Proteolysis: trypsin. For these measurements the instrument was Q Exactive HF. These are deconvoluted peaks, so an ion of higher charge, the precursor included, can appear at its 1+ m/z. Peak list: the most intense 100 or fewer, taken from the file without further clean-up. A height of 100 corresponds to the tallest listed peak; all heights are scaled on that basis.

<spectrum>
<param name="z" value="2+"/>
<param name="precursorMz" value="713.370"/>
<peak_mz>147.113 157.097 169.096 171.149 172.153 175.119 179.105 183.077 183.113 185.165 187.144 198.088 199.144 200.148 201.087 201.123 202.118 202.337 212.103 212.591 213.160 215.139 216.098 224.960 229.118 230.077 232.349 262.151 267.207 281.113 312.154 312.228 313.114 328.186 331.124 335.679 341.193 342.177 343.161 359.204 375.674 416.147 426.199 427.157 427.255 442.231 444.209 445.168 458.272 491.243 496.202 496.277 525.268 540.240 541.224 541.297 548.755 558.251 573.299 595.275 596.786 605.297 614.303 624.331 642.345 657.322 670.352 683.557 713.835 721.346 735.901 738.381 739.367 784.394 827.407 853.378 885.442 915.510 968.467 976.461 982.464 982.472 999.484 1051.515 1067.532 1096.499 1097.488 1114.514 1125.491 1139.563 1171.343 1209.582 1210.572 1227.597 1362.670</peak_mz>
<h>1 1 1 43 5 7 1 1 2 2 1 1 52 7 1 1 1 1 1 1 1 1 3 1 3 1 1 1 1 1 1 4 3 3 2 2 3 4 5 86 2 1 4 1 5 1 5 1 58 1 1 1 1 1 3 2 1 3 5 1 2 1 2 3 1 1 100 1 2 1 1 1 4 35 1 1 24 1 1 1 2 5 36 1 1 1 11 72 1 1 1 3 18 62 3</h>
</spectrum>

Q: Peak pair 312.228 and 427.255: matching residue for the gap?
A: The gap is 115.027, which matches aspartate (D), residue mass 115.027.

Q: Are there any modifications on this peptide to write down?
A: No, none to report.

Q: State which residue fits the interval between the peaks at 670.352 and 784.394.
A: Gap of 114.042 observed, consistent with residue mass 114.043 for asparagine (N).

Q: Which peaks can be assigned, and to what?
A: y1+ +R (175.119), y2+ +S (262.151), y3+ +P (359.204), y4+ +V (458.272), y5+ +D (573.299), y6+ +P (670.352), y6++ (335.679), y7+ +N (784.394), y8+ +T (885.442), y9+ +N (999.484), y10+ +D (1114.514), y11+ +I (1227.597), y11++ (614.303), b2+ +VV (199.144), b3+ +I (312.228), b4+ +D (427.255), b5+ +N (541.297), b6+ +T (642.345), b9+ +NPD (968.467), b10+ +V (1067.532), y3-H2O+ (341.193), y3-NH3+ (342.177), y9-NH3+ (982.464), y9-H2O++ (491.243), y10-H2O+ (1096.499), y10-NH3+ (1097.488), y10-H2O++ (548.755), y11-H2O+ (1209.582), y11-NH3+ (1210.572), y11-H2O++ (605.297), b6-H2O+ (624.331), b7-H2O+ (738.381), b7-NH3+ (739.367), a2+ (171.149), internal VI-CO (185.165), internal NT-H2O (198.088), internal ID-CO (201.123), internal NP (212.103), internal VI (213.160), internal NT (216.098), internal ID (229.118), internal DN (230.077), internal PDV (312.154), internal DNT-H2O (313.114), internal VID (328.186), internal DNT (331.124), internal IDN (343.161), internal NPDV (426.199), internal VIDN (442.231), internal IDNT (444.209), internal DNTN (445.168), a2+ M+1 (172.153), b2+ M+1 (200.148)

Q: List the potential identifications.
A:
1. VVIDNTNPDVPSR, probability 99%

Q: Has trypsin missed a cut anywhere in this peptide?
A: None.

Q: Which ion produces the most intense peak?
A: At m/z 670.352 the ion is y6+, which denotes the last 6 residues (PDVPSR), charge 1+.